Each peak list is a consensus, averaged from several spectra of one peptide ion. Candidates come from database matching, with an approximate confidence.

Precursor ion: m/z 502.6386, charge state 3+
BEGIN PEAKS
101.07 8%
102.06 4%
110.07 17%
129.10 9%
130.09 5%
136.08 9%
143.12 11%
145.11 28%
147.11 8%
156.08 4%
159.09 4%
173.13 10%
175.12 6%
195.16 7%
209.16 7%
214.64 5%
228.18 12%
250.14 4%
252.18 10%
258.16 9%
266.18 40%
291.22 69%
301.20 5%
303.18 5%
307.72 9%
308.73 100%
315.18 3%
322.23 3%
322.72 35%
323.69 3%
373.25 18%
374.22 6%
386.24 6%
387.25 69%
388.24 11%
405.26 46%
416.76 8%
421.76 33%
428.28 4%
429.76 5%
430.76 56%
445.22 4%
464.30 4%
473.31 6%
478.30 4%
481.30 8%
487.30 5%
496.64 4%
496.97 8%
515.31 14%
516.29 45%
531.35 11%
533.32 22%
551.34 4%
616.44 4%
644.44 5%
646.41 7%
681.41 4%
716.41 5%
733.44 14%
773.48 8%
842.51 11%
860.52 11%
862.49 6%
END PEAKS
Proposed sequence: [+144.1021]-K[+144.1021]NIESIQNK[+144.1021] - 99%
PTMs: an iTRAQ 4-plex tag on the N-terminus, an iTRAQ 4-plex tag on K1 and an iTRAQ 4-plex tag on K9 | Bonds covered: 8 of 8 | Organism: Plasmodium falciparum | Stretches of unproven order: none
Peak assignments: {"291.22": "y1 +K[+144.1021]", "405.26": "y2 +N", "533.32": "y3 +Q", "646.41": "y4 +I", "733.44": "y5 +S", "862.49": "y6 +E", "209.16": "b1 2+ +[+144.1021]-K[+144.1021]", "531.35": "b2 +N", "266.18": "b2 2+", "644.44": "b3 +I", "322.72": "b3 2+", "773.48": "b4 +E", "387.25": "b4 2+", "860.52": "b5 +S", "430.76": "b5 2+", "487.30": "b6 2+ +I", "551.34": "b7 2+ +Q", "388.24": "y2-NH3", "515.31": "y3-H2O", "516.29": "y3-NH3", "716.41": "y5-NH3", "842.51": "b5-H2O", "421.76": "b5-H2O 2+", "478.30": "b6-H2O 2+", "616.44": "a3", "496.64": "p-H2O 3+", "496.97": "p-NH3 3+", "101.07": "immonium Q", "102.06": "immonium E", "145.11": "whole tag"}

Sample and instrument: Sample organism: Plasmodium falciparum. Ion dissociation was performed by HCD.